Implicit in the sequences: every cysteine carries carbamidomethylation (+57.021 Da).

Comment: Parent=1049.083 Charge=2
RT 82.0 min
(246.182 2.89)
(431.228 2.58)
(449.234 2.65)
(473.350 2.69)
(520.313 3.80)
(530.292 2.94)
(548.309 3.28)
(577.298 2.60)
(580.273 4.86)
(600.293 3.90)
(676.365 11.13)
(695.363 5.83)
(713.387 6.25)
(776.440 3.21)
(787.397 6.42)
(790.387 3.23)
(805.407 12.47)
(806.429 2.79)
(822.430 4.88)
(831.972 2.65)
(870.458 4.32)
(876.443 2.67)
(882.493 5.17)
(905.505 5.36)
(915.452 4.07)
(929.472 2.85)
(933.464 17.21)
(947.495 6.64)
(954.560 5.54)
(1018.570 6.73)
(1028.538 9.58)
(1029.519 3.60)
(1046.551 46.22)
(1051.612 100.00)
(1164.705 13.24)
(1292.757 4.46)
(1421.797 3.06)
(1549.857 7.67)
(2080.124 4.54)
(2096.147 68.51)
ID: YAVTLQEQLPPAAQDLIVK, 99%
Mods: none
Calculated monoisotopic mass: 2096.1518 Da
Cleavages seen: 9 of 18
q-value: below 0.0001
Stretches of unproven order: Y1-V3, P11-I17, V18-K19
Labelled peaks: 246.182 = y2, 520.313 = a5, 530.292 = b5-H2O, 548.309 = b5, 580.273 = internal PPAAQD, 676.365 = b6, 787.397 = b7-H2O, 805.407 = b7, 831.972 = y15(2+), 882.493 = y16(2+), 915.452 = b8-H2O, 933.464 = b8, 954.560 = y9, 1028.538 = b9-H2O, 1029.519 = b9-NH3, 1046.551 = b9, 1051.612 = y10, 1164.705 = y11, 1292.757 = y12, 1421.797 = y13, 1549.857 = y14

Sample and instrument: The digestion used trypsin. The instrument used was timsTOF Pro.